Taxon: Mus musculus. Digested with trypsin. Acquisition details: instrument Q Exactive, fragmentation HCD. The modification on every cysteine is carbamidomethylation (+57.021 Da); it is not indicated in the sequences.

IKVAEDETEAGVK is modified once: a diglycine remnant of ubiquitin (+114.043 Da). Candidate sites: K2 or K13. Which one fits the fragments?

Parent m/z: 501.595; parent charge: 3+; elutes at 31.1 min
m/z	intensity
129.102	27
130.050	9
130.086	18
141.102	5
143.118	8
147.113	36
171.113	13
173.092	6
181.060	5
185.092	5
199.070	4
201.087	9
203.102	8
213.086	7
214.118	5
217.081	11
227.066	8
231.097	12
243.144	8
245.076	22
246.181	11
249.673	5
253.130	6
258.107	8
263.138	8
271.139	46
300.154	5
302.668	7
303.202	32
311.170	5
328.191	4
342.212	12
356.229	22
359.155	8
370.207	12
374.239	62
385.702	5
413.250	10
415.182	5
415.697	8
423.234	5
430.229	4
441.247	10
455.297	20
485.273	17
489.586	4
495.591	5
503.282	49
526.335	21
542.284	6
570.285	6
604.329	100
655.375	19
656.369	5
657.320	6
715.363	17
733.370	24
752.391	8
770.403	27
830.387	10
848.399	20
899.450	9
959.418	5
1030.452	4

The site turns out to be K2: IK[+114.0429]VAEDETEAGVK. Putting the modification on K2 matches y4 at 374.239, y5 at 503.282 and y6 at 604.329; putting it on K13 does not.

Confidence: 0.99
Fragment assignments: 129.102 [y1-H2O] | 130.086 [y1-NH3] | 143.118 [internal VA-CO] | 147.113 [y1] | 171.113 [internal VA] | 173.092 [internal AE-CO] | 201.087 [internal AE] | 203.102 [internal ET-CO] | 213.086 [internal ET-H2O] | 217.081 [internal ED-CO] | 227.066 [internal ED-H2O] | 231.097 [internal ET] | 245.076 [internal ED] | 246.181 [y2] | 258.107 [internal EAG] | 300.154 [internal VAE] | 302.668 [y6++] | 303.202 [y3] | 328.191 [b5++] | 342.212 [internal K[+114.0429]V] | 356.229 [b2] | 359.155 [internal TEAG] | 374.239 [y4] | 385.702 [b6++] | 413.250 [internal K[+114.0429]VA] | 415.182 [internal VAED] | 415.697 [y8-H2O++] | 455.297 [b3] | 485.273 [y5-H2O] | 495.591 [parent-H2O+++] | 503.282 [y5] | 526.335 [b4] | 604.329 [y6] | 655.375 [b5] | 715.363 [y7-H2O] | 733.370 [y7] | 752.391 [b6-H2O] | 770.403 [b6] | 830.387 [y8-H2O] | 848.399 [y8] | 899.450 [b7]